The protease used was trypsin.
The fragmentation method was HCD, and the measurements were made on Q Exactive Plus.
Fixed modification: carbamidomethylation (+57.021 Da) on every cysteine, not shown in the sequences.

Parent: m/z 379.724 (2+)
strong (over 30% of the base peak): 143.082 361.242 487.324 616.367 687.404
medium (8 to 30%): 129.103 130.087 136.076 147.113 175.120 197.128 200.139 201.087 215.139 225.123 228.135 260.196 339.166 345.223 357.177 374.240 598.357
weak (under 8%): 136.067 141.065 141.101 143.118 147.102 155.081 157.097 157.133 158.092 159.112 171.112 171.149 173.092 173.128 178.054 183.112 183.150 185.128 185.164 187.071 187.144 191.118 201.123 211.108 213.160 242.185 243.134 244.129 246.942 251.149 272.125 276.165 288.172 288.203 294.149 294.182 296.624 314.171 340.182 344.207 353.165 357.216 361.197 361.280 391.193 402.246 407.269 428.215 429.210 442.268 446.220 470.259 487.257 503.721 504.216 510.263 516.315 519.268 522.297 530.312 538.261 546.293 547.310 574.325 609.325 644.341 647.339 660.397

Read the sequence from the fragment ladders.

Precursor m/z 379.724, charge 2+, neutral mass 757.433 Da.

Take water plus a proton (19.018) as the start and read the y series from the C-terminus:
y1 147.113: +128.095 = K
y2 260.196: +113.083 = L/I
y3 374.240: +114.044 = N
y4 487.324: +113.084 = L/I
y5 616.367: +129.043 = E
y6 687.404: +71.037 = A
Remaining mass between the last y ion and MH+: 71.04 = A

b series, read from the N-terminus, beginning at a proton (1.007):
b2 143.082: +142.075 = perhaps A + A
b3 272.125: +129.043 = E

Matched peptide: AAELNIK. Calculated mass: 757.433 Da. Caveat: nothing in these steps tells L from I.

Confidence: 99%
Marked peaks:
  129.103 y1-H2O
  130.087 y1-NH3
  143.082 b2
  147.113 y1
  173.092 internal AE-CO
  200.139 internal LN-CO
  201.087 internal AE
  215.139 internal EL-CO
  225.123 internal EL-H2O
  228.135 internal LN
  242.185 y2-H2O
  243.134 internal EL
  244.129 a3
  260.196 y2
  272.125 b3
  314.171 internal AEL
  339.166 internal ELN-H2O
  344.207 y6++
  357.177 internal ELN
  357.216 y3-NH3
  374.240 y3
  428.215 internal AELN
  470.259 internal ELNI
  487.324 y4
  598.357 y5-H2O
  616.367 y5
  687.404 y6